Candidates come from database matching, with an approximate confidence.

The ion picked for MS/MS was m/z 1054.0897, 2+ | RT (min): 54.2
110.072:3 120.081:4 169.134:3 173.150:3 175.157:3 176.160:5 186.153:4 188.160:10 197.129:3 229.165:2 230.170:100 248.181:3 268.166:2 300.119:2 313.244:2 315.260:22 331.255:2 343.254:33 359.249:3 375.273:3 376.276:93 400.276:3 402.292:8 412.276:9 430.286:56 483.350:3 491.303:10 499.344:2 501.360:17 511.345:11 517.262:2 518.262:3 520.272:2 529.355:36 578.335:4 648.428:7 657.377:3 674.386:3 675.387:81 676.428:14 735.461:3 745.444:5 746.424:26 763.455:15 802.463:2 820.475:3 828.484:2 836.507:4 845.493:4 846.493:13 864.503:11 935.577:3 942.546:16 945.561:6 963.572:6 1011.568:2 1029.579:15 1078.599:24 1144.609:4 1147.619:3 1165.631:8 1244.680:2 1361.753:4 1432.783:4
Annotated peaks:
  376.276 y1
  491.303 y2
  578.335 y3
  675.387 y4
  746.424 y5
  845.493 y6
  942.546 y7
  1029.579 y8
  1144.609 y9
  343.254 b1
  430.286 b2
  529.355 b3
  676.428 b4
  763.455 b5
  864.503 b6
  963.572 b7
  1078.599 b8
  1165.631 b9
  1361.753 b11
  1432.783 b12
  359.249 y1-NH3
  657.377 y4-H2O
  1011.568 y8-H2O
  412.276 b2-H2O
  511.345 b3-H2O
  745.444 b5-H2O
  846.493 b6-H2O
  945.561 b7-H2O
  1147.619 b9-H2O
  1244.680 b10-H2O
  315.260 a1
  402.292 a2
  501.360 a3
  648.428 a4
  735.461 a5
  836.507 a6
  935.577 a7
  169.134 int(PV-CO)
  197.129 int(PV)
  268.166 int(PVA)
  300.119 int(DSP)
  120.081 immonium F
  230.170 whole tag
Suggested sequence: (+229.16)-LSVFSTVDSPVAPSDK(+229.16)
Certainty: near certain, 99%
PTMs: a TMT 6/10/11-plex tag on the N-terminus and a TMT 6/10/11-plex tag on K16 | Molecular formula: C89[13C]8H157N19[15N]2O30 | Precursor mass error: +1.6 ppm | Explained intensity: 91% | Bonds covered: 15 of 15 | From protein: Presequence protease, mitochondrial (Pitrm1, Q8K411) | Protein's organism: Mus musculus | Stretches of unproven order: none

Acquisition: Source species: Mus musculus. Experimental condition: strain: C57BL/6 background; material: tibialis anterior muscle; health: mixed: healthy and Duchenne muscular dystrophy models; time: 16 weeks of age; multiplexed genotypes: wild type, mdx, mdx52 (3 mice each); fraction: IEF fraction 30. The proteins underwent trypsin digestion. The peptide ions were fragmented by HCD; the mass spectrometer was Q Exactive.